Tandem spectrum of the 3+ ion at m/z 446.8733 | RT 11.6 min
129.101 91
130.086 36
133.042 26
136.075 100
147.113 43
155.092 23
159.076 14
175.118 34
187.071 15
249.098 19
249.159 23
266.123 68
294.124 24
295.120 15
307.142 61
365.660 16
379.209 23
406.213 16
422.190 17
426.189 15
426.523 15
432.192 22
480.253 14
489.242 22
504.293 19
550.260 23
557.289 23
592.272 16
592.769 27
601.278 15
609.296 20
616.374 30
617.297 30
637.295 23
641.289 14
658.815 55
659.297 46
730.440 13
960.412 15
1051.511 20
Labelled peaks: -
Sequence: no confident match
Observed mass: 1337.598 Da

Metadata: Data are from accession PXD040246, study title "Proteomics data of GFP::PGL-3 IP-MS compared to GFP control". The analysed material came from Caenorhabditis elegans. Sample details: material: embryos; treatment: heat stress (26 °C); extract: GFP-Trap immunoprecipitation. The proteins had been digested by trypsin. How were the spectra acquired? On Orbitrap Exploris 480, using HCD.